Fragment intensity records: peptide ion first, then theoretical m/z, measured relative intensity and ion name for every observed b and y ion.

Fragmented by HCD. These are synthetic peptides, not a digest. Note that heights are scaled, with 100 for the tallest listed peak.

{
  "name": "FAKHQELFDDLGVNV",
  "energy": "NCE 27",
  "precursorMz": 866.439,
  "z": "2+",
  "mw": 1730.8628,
  "mz": [118.0863, 219.1128, 232.1292, 331.1976, 347.2078, 388.2191, 484.2667, 501.3031, 558.7773, 612.3253, 616.2908, 672.8328, 693.3384, 701.3435, 731.3570, 741.3679, 750.8777, 757.3859, 792.9045, 807.8992, 854.4519, 878.4254, 1001.5203, 1116.5472, 1120.5521, 1231.5742, 1344.6583, 1385.6696, 1401.6797, 1500.7482],
  "intensity": [1, 2, 68, 8, 2, 8, 5, 9, 5, 11, 29, 29, 2, 100, 2, 18, 96, 2, 2, 55, 21, 3, 17, 13, 2, 22, 24, 3, 21, 28],
  "annotation": ["y1", "b2", "y2", "y3", "b3", "y4", "b4", "y5", "b9++", "b5", "b10++", "b11++", "y12++", "b12++", "y7", "b6", "b13++", "y13++", "y14++", "b14++", "b7", "y8", "b8", "b9", "y10", "b10", "b11", "y12", "b12", "b13"]
}

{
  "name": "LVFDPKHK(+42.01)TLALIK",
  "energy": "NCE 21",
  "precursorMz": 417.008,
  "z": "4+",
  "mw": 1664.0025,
  "mz": [147.1128, 213.1598, 360.2282, 373.2809, 397.5922, 414.7813, 444.3181, 475.2551, 483.3108, 484.9573, 517.9801, 547.3582, 557.4021, 595.8846, 646.8717, 653.3981, 658.4498, 726.9323],
  "intensity": [2, 14, 2, 1, 100, 2, 3, 9, 2, 18, 10, 1, 2, 15, 1, 5, 1, 3],
  "annotation": ["y1", "b2", "b3", "y3", "y10+++", "y7++", "y4", "b4", "y8++", "y12+++", "y13+++", "y9++", "y5", "y10++", "b11++", "y11++", "y6", "y12++"]
}

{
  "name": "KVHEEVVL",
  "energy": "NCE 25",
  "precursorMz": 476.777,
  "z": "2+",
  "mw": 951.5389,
  "mz": [132.1019, 231.1703, 312.1610, 361.6952, 365.2296, 411.2294, 494.2722, 623.3148, 722.3832, 821.4516],
  "intensity": [31, 26, 2, 33, 5, 100, 6, 7, 59, 40],
  "annotation": ["y1", "y2", "b5++", "b6++", "b3", "b7++", "b4", "b5", "b6", "b7"]
}

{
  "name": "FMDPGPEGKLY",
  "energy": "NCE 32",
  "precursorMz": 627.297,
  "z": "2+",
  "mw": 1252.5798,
  "mz": [182.0812, 279.1162, 295.1652, 353.6921, 382.2029, 394.1431, 423.2602, 430.7292, 480.2816, 488.2427, 548.2173, 609.3243, 706.3770, 763.3985, 774.3127, 831.3342, 860.4512, 975.4782, 1072.5132, 1106.5187],
  "intensity": [21, 23, 8, 10, 3, 32, 4, 33, 12, 6, 2, 3, 22, 22, 2, 2, 100, 15, 3, 3],
  "annotation": ["y1", "b2", "y2", "y6++", "y7++", "b3", "y3", "y8++", "y4", "y9++", "b5", "y5", "y6", "y7", "b7", "b8", "y8", "y9", "b10", "y10"]
}

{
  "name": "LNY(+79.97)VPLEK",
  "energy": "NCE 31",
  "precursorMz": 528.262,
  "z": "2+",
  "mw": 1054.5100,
  "mz": [147.1128, 228.1343, 276.1554, 389.2395, 471.1639, 471.7202, 486.2922, 570.2324, 585.3607, 667.2851, 780.3691, 828.3903, 942.4332],
  "intensity": [12, 20, 15, 5, 35, 8, 100, 11, 22, 5, 1, 37, 46],
  "annotation": ["y1", "b2", "y2", "y3", "b3", "y7++", "y4", "b4", "y5", "b5", "b6", "y6", "y7"]
}

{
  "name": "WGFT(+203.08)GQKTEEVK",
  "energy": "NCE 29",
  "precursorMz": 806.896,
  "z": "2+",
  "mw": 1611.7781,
  "mz": [147.1128, 244.1080, 246.1812, 375.2238, 391.1765, 605.3141, 733.4091, 861.4677, 918.4891],
  "intensity": [67, 62, 100, 27, 33, 33, 38, 10, 83],
  "annotation": ["y1", "b2", "y2", "y3", "b3", "y5", "y6", "y7", "y8"]
}

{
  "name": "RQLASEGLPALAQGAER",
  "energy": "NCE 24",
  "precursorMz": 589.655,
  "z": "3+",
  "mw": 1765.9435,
  "mz": [175.1190, 304.1616, 371.6957, 372.7036, 375.1987, 428.2378, 432.2201, 456.7485, 469.2881, 476.7642, 512.2827, 513.2905, 560.2787, 568.8248, 604.3433, 631.3158, 685.3628, 696.8834, 742.3842, 744.3999, 815.4370, 855.4683, 912.4897, 1023.5582],
  "intensity": [2, 1, 7, 2, 1, 5, 11, 100, 1, 8, 9, 2, 13, 6, 3, 22, 2, 2, 28, 12, 6, 55, 31, 5],
  "annotation": ["y1", "y2", "b7++", "y7++", "y3", "b8++", "y4", "y9++", "b4", "b9++", "b10++", "y10++", "y5", "b11++", "b12++", "y6", "b6", "b14++", "b7", "y7", "y8", "b8", "y9", "b10"]
}

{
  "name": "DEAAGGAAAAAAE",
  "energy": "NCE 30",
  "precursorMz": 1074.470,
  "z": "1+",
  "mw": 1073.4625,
  "mz": [148.0604, 219.0975, 245.0768, 290.1347, 316.1139, 361.1718, 387.1510, 432.2089, 444.1725, 501.1940, 503.2460, 572.2311, 574.2831, 643.2682, 688.3260, 714.3053, 785.3424, 856.3795, 927.4166],
  "intensity": [3, 6, 12, 4, 40, 6, 28, 4, 8, 23, 5, 77, 1, 100, 2, 96, 64, 25, 4],
  "annotation": ["y1", "y2", "b2", "y3", "b3", "y4", "b4", "y5", "b5", "b6", "y6", "b7", "y7", "b8", "y9", "b9", "b10", "b11", "b12"]
}

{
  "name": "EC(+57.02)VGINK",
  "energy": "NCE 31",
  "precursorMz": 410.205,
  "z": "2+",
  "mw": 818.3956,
  "mz": [147.1128, 216.1343, 261.1557, 265.6685, 290.0805, 345.6838, 374.2398, 431.2613, 530.3297, 690.3604],
  "intensity": [15, 26, 59, 1, 13, 4, 10, 100, 54, 8],
  "annotation": ["y1", "y4++", "y2", "y5++", "b2", "y6++", "y3", "y4", "y5", "y6"]
}

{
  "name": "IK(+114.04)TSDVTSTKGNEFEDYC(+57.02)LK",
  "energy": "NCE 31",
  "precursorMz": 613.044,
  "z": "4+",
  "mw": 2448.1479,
  "mz": [147.1128, 260.1969, 330.1716, 356.2292, 420.2275, 430.2296, 457.2769, 487.7180, 544.3090, 583.2908, 659.3359, 673.8492, 698.3178, 701.8190, 738.3704, 752.3428, 758.4043, 795.8589, 811.9047, 827.3604, 846.3827, 859.4520, 946.4840, 974.4288, 1274.5358],
  "intensity": [28, 19, 10, 24, 24, 14, 11, 5, 6, 43, 100, 15, 95, 18, 74, 16, 63, 50, 10, 98, 66, 10, 5, 15, 14],
  "annotation": ["y1", "y2", "b5++", "b2", "y3", "b7++", "b3", "y7++", "b4", "y4", "b5", "b12++", "y5", "y11++", "b13++", "y12++", "b6", "y13++", "b14++", "y6", "y14++", "b7", "b8", "y7", "y10"]
}

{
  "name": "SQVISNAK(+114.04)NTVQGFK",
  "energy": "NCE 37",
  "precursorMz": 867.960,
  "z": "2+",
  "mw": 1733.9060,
  "mz": [147.1128, 216.0979, 294.1812, 315.1663, 351.2027, 479.2613, 578.3297, 679.3774, 793.4203, 1035.5582, 1106.5953, 1220.6382, 1307.6703, 1420.7543],
  "intensity": [7, 100, 4, 34, 9, 9, 7, 8, 11, 5, 4, 5, 9, 2],
  "annotation": ["y1", "b2", "y2", "b3", "y3", "y4", "y5", "y6", "y7", "y8", "y9", "y10", "y11", "y12"]
}